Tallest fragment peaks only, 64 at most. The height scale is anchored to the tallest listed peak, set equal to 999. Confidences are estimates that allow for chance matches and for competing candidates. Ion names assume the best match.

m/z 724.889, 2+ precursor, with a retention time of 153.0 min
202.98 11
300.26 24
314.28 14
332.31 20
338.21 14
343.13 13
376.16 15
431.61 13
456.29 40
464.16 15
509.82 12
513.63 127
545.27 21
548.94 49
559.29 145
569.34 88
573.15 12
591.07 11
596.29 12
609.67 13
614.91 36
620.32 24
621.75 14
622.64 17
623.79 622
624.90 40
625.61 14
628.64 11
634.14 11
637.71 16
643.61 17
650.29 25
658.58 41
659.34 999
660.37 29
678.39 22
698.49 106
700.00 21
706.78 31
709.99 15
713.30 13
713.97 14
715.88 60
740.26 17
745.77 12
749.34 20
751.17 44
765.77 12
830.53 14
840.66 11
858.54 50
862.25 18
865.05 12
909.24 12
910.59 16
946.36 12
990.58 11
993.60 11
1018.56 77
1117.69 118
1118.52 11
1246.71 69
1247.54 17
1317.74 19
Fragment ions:
ion	m/z
b7	1117.69
b4	698.49
b3	569.34
b6	1018.56
b8	1246.71
prec-H2O^2	715.88
b5	858.54
y6	751.17
b2	456.29
b8 iso1	1247.54
b7 iso1	1118.52
Putative peptide: [+229.1629]-LLLEC[+57.0215]C[+57.0215]VEAL
ID confidence: 0.99
PTMs: a TMT 6/10/11-plex tag on the N-terminus, carbamidomethylation on C5 and carbamidomethylation on C6
Formula: C60[13C]4H110N13[15N]O19S2
Share of listed intensity explained: 20%
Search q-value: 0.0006
From protein: Narbonolide/10-deoxymethynolide synthase PikA1 (PAPYR_8948, A0ABQ8U9J5)
Protein positions: 1090-1099
Neutral mass: 1447.763 Da
Order not fixed by the main ion series: L1-L2, A9-L10

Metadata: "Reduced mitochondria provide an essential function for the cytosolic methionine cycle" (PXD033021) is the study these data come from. Species sampled: Paratrimastix pyriformis. Sample details: material: cells; tmt channels: differential centrifugation subcellular fractions (LOPIT). The enzyme used for digestion was trypsin. Fragmentation by CID; spectra measured on Orbitrap Fusion. Fragments were measured at unit resolution, so match them within 0.5 m/z.